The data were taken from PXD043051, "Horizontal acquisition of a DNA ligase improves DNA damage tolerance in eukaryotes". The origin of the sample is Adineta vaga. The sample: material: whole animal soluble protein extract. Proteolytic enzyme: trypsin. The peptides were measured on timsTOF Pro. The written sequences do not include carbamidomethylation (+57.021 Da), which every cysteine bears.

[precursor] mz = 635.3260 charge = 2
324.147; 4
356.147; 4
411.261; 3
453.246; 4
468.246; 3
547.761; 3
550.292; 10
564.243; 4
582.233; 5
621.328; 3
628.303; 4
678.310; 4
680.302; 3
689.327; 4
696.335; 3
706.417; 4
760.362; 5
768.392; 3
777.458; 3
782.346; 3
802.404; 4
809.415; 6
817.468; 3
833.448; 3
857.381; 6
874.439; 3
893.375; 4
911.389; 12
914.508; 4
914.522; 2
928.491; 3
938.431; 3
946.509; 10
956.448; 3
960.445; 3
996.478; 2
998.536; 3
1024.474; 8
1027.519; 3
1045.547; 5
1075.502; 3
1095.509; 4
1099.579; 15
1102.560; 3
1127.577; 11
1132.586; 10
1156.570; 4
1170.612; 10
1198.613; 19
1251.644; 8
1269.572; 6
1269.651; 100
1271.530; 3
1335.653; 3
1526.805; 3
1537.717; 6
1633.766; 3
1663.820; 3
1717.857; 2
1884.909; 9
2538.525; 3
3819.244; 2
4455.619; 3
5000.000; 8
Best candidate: HWEELSELVK [0.99]
Elemental formula: C58H88N14O18
Calculated mass: 1268.6401 Da
Mass error: -2.1 ppm
Explained intensity: 40%
Cleavages seen: 7 of 9
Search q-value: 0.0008
Observed mass: 1268.637 Da
Interpreted peaks: y7 817.47, y8 946.51, y9 1132.59, b2 324.15, b4 582.23, b6 782.35, b7 911.39, b8 1024.47, y8-H2O 928.49, b7-H2O 893.38, a8 996.48, p 1269.65